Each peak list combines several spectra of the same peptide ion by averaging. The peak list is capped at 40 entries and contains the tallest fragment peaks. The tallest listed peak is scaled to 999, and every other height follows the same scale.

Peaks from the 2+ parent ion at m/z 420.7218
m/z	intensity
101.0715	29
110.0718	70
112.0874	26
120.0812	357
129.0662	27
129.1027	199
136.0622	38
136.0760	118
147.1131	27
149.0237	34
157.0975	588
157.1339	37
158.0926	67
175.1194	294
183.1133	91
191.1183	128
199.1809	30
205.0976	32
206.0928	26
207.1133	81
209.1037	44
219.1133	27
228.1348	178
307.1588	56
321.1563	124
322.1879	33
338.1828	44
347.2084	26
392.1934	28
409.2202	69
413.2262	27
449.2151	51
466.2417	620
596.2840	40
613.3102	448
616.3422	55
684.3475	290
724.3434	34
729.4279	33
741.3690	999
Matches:
1. VGAFGAYR | confident, 99%
Molecular formula: C39H57N11O10 | Monoisotopic mass: 839.4290 Da | Intensity explained: 88%
Labelled peaks:
101.0715	29	int(GA-CO)
110.0718	70	none
112.0874	26	imm(R-NH3)
120.0812	357	imm(F)
129.0662	27	int(GA)
129.1027	199	a2
136.0622	38	none
136.0760	118	imm(Y)
147.1131	27	none
149.0237	34	none
157.0975	588	b2
157.1339	37	none
158.0926	67	y1-NH3
175.1194	294	y1
183.1133	91	none
191.1183	128	int(AF-CO)
199.1809	30	none
205.0976	32	int(FG)
206.0928	26	none
207.1133	81	none
209.1037	44	none
219.1133	27	int(AF)
228.1348	178	b3
307.1588	56	y5++
321.1563	124	y2-NH3
322.1879	33	none
338.1828	44	y2
347.2084	26	none
392.1934	28	y3-NH3
409.2202	69	y3
413.2262	27	none
449.2151	51	y4-NH3
466.2417	620	y4
596.2840	40	y5-NH3
613.3102	448	y5
616.3422	55	none
684.3475	290	y6
724.3434	34	y7-NH3
729.4279	33	none
741.3690	999	y7

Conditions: Origin (species): Escherichia coli. Fragmented using HCD.